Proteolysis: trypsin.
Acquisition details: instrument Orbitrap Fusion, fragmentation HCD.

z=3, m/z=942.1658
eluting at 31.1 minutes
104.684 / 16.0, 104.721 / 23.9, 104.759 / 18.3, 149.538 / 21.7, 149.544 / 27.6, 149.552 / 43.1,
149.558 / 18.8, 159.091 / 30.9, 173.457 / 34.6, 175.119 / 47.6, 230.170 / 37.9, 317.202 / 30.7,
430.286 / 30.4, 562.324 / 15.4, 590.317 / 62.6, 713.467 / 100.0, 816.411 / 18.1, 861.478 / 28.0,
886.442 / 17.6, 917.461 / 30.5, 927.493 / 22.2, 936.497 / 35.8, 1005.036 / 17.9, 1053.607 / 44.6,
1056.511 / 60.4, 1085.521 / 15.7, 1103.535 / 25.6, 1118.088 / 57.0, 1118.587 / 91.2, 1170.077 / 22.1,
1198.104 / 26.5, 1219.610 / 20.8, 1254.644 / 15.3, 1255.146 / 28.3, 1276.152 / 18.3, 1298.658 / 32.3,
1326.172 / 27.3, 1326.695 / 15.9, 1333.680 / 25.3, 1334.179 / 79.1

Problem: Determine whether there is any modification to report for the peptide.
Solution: Yes. Reportable: a TMT 6/10/11-plex tag on the N-terminus and carbamidomethylation on C3.

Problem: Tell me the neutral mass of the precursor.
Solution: 2823.476 Da; that is (m/z − 1.00728) times 3.

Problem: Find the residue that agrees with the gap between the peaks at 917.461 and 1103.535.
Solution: The separation is 186.074, consistent with tryptophan (W) at residue mass 186.079.

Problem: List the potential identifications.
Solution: (+229.16)-SLC(+57.02)PETWPTWAGRPQDGVAVLVR (0.99)

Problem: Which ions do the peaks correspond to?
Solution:
- y1 +R, 175.119
- y7, 713.467
- y10 +PQD, 1053.607
- y16++, 861.478
- y18++ +TW, 1005.036
- y20++ +PE, 1118.088
- y21++ +C(+57.02), 1198.104
- y22++ +L, 1254.644
- b1 +(+229.16)-S, 317.202
- b2 +L, 430.286
- b3 +C(+57.02), 590.317
- b5 +PE, 816.411
- b6 +T, 917.461
- b7 +W, 1103.535
- b13++, 886.442
- b16++ +PQD, 1056.511
- b19++ +GVA, 1170.077
- b20++ +V, 1219.610
- b21++ +L, 1276.152
- b7-H2O, 1085.521
- a3, 562.324
- immonium W, 159.091
- whole tag, 230.170
- y20++ isotope, 1118.587
- y22++ isotope, 1255.146